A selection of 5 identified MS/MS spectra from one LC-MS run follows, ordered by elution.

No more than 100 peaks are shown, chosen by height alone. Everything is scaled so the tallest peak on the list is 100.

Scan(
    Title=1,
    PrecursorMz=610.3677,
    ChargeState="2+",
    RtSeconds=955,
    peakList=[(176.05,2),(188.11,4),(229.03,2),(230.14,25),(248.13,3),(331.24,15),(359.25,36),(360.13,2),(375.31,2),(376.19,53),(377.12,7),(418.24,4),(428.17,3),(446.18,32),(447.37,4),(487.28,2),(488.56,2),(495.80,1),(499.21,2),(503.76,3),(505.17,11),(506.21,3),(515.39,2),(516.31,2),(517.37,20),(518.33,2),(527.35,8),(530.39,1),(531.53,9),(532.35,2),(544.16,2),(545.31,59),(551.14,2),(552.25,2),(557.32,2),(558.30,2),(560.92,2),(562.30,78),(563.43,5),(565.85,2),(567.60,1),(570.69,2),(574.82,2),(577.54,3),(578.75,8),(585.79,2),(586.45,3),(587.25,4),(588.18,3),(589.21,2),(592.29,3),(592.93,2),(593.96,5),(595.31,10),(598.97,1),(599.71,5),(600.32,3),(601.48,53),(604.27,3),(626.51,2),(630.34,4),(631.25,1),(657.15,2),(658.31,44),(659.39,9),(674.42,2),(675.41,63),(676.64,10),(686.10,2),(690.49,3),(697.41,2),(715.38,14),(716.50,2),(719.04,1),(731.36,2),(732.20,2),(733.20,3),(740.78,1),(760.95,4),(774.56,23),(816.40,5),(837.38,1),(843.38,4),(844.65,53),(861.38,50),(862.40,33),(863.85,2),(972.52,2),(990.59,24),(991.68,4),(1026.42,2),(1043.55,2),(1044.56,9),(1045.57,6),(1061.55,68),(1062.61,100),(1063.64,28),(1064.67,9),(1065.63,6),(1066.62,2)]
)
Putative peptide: (tmt)-ESVLGEK(tmt)
Estimated confidence: 0.99
Modified residues: a TMT 6/10/11-plex tag on the N-terminus and a TMT 6/10/11-plex tag on K7
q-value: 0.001
Source protein: Stonin-2 (STON2, Q8WXE9)
Organism: Homo sapiens
Explained peaks: 376.19: y1 +K(tmt), 505.17: y2 +E, 562.30: y3 +G, 675.41: y4 +L, 774.56: y5 +V, 861.38: y6 +S, 359.25: b1 +(tmt)-E, 446.18: b2 +S, 545.31: b3 +V, 658.31: b4 +L, 715.38: b5 +G, 844.65: b6 +E, 843.38: y6-H2O, 428.17: b2-H2O, 527.35: b3-H2O, 331.24: a1, 418.24: a2, 517.37: a3, 630.34: a4, 816.40: a6, 601.48: p-H2O++, 360.13: b1 M+1, 377.12: y1 M+1, 447.37: b2 M+1, 506.21: y2 M+1, 563.43: y3 M+1, 659.39: b4 M+1, 716.50: b5 M+1, 862.40: y6 M+1

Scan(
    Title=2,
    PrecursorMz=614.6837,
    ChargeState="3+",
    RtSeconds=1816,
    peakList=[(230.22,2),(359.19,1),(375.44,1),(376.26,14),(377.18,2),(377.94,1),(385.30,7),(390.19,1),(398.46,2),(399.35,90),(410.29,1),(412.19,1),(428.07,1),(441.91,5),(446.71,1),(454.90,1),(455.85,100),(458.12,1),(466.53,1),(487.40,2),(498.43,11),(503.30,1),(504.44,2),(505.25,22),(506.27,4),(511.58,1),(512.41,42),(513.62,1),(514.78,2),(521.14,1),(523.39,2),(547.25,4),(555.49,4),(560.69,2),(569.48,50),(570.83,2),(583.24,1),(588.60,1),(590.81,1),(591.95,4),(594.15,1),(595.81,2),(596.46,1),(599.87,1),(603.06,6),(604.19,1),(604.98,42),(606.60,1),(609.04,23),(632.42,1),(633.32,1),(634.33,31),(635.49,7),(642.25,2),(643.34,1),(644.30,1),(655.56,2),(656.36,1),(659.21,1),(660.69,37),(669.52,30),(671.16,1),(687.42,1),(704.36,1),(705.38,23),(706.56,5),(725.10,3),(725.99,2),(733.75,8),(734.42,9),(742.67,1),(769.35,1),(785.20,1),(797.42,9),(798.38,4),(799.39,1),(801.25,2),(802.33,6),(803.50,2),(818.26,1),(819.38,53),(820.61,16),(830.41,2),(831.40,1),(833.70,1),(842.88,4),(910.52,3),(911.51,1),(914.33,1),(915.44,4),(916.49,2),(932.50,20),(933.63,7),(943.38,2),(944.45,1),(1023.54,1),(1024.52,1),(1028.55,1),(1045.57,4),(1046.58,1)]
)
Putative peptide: (tmt)-ESTLHLINAEEK(tmt)
Estimated confidence: 0.99
Modified residues: a TMT 6/10/11-plex tag on the N-terminus and a TMT 6/10/11-plex tag on K12
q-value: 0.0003
Source protein: Biorientation of chromosomes in cell division protein 1-like 1 (BOD1L1, Q8NFC6)
Organism: Homo sapiens
Explained peaks: 376.26: y1 +K(tmt), 505.25: y2 +E, 634.33: y3 +E, 705.38: y4 +A, 819.38: y5 +N, 932.50: y6 +I, 1045.57: y7 +L, 591.95: y8++ +H, 547.25: b3 +(tmt)-EST, 797.42: b5 +LH, 399.35: b5++, 910.52: b6 +L, 455.85: b6++, 512.41: b7++ +I, 569.48: b8++ +N, 604.98: b9++ +A, 669.52: b10++ +E, 802.33: y5-NH3, 915.44: y6-NH3, 609.04: p-H2O+++, 377.18: y1 M+1, 506.27: y2 M+1, 635.49: y3 M+1, 706.56: y4 M+1, 798.38: b5 M+1, 803.50: y5-NH3 M+1, 911.51: b6 M+1, 916.49: y6-NH3 M+1, 933.63: y6 M+1, 1046.58: y7 M+1

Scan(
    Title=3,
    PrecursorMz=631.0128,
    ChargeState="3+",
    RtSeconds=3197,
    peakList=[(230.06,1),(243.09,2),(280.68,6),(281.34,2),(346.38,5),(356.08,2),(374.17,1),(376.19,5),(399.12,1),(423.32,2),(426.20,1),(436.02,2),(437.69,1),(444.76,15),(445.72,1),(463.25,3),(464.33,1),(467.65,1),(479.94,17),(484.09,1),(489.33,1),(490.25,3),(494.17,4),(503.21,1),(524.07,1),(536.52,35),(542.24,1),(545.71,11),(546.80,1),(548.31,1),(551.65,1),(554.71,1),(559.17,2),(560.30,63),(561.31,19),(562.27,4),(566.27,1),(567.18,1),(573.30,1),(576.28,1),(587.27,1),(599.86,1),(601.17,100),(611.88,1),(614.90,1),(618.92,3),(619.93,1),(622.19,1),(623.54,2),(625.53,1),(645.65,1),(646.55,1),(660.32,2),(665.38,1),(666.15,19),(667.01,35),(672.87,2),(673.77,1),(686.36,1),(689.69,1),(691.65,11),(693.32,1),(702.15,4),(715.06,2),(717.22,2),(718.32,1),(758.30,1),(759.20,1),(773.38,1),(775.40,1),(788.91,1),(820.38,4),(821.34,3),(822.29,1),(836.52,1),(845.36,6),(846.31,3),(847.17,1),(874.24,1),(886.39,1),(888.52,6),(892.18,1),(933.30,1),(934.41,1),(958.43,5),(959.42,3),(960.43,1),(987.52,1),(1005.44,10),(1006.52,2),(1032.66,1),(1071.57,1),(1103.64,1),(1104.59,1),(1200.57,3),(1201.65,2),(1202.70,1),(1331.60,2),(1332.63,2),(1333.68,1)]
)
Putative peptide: (tmt)-GSDEVQILEMPSK(tmt)
Estimated confidence: 0.99
Modified residues: a TMT 6/10/11-plex tag on the N-terminus and a TMT 6/10/11-plex tag on K13
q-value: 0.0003
Source protein: Guanine nucleotide-binding protein subunit beta-like protein 1 (GNB1L, Q9BYB4)
Organism: Homo sapiens
Explained peaks: 376.19: y1 +K(tmt), 463.25: y2 +S, 560.30: y3 +P, 280.68: y3++, 346.38: y4++ +M, 820.38: y5 +E, 702.15: y10++, 845.36: b6, 958.43: b7 +I, 479.94: b7++, 536.52: b8++ +L, 1200.57: b9 +E, 601.17: b9++, 666.15: b10++ +M, 356.08: b2-H2O, 464.33: y2 M+1, 561.31: y3 M+1, 821.34: y5 M+1, 846.31: b6 M+1, 959.42: b7 M+1, 1201.65: b9 M+1

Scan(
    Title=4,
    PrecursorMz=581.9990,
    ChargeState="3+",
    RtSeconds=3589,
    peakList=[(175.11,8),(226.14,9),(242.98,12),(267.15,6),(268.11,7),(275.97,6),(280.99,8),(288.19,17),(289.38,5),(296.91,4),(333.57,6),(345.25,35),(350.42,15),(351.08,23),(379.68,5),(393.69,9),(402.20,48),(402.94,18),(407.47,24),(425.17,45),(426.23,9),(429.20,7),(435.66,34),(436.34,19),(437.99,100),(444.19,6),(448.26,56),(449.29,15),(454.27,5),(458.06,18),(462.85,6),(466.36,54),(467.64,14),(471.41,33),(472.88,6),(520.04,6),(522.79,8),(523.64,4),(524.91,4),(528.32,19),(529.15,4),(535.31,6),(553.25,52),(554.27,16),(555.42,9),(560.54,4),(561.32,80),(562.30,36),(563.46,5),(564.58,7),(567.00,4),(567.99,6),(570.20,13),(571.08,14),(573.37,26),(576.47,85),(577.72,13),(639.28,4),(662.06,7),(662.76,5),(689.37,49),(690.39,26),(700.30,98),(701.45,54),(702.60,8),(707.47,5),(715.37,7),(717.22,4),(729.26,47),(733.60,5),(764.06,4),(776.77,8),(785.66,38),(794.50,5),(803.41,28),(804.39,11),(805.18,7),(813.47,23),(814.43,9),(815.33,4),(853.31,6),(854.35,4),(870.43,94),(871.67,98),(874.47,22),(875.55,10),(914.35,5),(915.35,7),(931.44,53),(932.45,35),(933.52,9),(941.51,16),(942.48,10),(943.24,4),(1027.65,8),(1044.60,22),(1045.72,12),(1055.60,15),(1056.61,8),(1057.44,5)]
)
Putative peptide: (tmt)-AFIQNAGLFQHLR
Estimated confidence: 0.99
Modified residues: a TMT 6/10/11-plex tag on the N-terminus
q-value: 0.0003
Source protein: Zinc finger and SCAN domain-containing protein 31 (ZSCAN31, Q96LW9)
Organism: Homo sapiens
Explained peaks: 175.11: y1 +R, 288.19: y2 +L, 425.17: y3 +H, 553.25: y4 +Q, 700.30: y5 +F, 813.47: y6 +L, 407.47: y6++, 870.43: y7 +G, 435.66: y7++, 941.51: y8 +A, 471.41: y8++, 1055.60: y9 +N, 528.32: y9++, 448.26: b2 +(tmt)-AF, 561.32: b3 +I, 689.37: b4 +Q, 803.41: b5 +N, 874.47: b6 +A, 437.99: b6++, 931.44: b7 +G, 466.36: b7++, 1044.60: b8 +L, 522.79: b8++, 729.26: b11++ +FQH, 785.66: b12++ +L, 426.23: y3 M+1, 449.29: b2 M+1, 554.27: y4 M+1, 562.30: b3 M+1, 690.39: b4 M+1, 701.45: y5 M+1, 804.39: b5 M+1, 814.43: y6 M+1, 875.55: b6 M+1, 932.45: b7 M+1, 942.48: y8 M+1, 1045.72: b8 M+1, 1056.61: y9 M+1

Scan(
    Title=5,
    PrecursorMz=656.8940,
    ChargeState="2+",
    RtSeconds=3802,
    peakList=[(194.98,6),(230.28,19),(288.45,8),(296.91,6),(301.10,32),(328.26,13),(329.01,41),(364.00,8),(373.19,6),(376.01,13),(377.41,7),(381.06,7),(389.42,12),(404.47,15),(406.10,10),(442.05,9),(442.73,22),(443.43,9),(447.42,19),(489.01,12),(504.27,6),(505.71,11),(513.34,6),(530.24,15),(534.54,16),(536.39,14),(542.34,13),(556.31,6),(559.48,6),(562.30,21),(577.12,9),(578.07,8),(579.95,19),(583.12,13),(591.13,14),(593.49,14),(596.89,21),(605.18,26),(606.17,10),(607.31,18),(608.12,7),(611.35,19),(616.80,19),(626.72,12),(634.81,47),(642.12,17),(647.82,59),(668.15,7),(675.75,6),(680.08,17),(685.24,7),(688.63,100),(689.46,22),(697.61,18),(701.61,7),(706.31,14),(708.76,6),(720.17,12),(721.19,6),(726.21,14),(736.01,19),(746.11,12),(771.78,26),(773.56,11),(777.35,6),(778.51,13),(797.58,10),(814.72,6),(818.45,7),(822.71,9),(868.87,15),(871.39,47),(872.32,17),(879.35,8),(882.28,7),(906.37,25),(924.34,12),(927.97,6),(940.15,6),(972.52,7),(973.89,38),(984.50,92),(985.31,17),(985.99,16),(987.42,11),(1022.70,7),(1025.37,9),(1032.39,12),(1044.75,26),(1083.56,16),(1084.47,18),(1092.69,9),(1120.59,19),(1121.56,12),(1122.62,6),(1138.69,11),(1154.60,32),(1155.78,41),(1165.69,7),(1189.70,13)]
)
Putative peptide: (tmt)-VIYTAFTLR
Estimated confidence: 0.99
Modified residues: a TMT 6/10/11-plex tag on the N-terminus
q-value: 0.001
Source protein: Pseudouridylate synthase PUS7L (PUS7L, Q9H0K6)
Organism: Homo sapiens
Explained peaks: 536.39: y4, 607.31: y5 +A, 871.39: y7 +YT, 984.50: y8 +I, 329.01: b1 +(tmt)-V, 605.18: b3 +IY, 706.31: b4 +T, 777.35: b5 +A, 924.34: b6 +F, 1025.37: b7 +T, 1138.69: b8 +L, 906.37: b6-H2O, 1120.59: b8-H2O, 301.10: a1, 647.82: p-H2O++, 606.17: b3 M+1, 608.12: y5 M+1, 872.32: y7 M+1, 985.31: y8 M+1, 1121.56: b8-H2O M+1

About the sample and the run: Origin (species): Homo sapiens. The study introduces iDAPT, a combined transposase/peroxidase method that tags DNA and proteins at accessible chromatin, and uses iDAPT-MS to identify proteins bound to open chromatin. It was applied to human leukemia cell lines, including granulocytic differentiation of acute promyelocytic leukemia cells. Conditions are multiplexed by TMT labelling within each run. Recorded for this sample: material: nuclear lysate; extract: streptavidin enrichment of biotin-tagged chromatin proteins. enzyme=trypsin. Fragment spectra were generated by CID and measured on LTQ Orbitrap. The fragment scans are low resolution (about ±0.5 m/z).